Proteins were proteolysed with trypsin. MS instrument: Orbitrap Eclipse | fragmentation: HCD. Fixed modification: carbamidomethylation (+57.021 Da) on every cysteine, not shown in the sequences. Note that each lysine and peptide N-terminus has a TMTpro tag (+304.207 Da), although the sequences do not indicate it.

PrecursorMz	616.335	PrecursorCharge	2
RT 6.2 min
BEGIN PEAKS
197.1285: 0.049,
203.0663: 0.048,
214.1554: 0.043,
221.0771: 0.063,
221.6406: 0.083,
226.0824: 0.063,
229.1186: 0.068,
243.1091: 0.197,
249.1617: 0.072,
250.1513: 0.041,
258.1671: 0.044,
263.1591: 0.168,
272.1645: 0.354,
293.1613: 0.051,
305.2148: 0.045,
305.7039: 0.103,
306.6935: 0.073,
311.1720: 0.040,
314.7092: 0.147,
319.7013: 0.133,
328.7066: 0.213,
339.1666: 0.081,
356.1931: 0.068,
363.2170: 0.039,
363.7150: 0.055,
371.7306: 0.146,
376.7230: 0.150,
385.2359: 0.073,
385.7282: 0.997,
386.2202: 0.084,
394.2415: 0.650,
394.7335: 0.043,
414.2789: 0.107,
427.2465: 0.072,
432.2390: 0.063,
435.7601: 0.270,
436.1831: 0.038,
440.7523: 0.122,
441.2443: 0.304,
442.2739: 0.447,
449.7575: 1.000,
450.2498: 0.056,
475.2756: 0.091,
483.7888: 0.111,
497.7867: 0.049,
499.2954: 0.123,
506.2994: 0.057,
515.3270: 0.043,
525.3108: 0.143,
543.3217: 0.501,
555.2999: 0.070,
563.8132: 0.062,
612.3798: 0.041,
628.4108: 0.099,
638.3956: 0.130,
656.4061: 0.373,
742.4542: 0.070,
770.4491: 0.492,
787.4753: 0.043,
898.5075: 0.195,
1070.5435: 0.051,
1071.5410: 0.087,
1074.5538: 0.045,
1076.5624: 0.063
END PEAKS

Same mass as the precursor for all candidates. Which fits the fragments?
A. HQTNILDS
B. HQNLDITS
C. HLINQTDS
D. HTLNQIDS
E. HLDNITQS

D. The matched b and y ions number 6 for A, 2 for B, 4 for C, 10 for D and 2 for E.

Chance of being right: 99%
Annotation:
203.0663,y2-H2O
221.0771,y2
229.1186,int. ID
243.1091,int. NQ
305.2148,whole tag
356.1931,int. LNQ
376.7230,b4-H2O++
385.7282,b4++
414.2789,a1
440.7523,b5-H2O++
441.2443,b5-NH3++
442.2739,b1
449.7575,b5++
497.7867,b6-NH3++
506.2994,b6++
515.3270,a2
525.3108,b2-H2O
543.3217,b2
555.2999,b7-NH3++
563.8132,b7++
628.4108,a3
638.3956,b3-H2O
656.4061,b3
742.4542,a4
770.4491,b4
898.5075,b5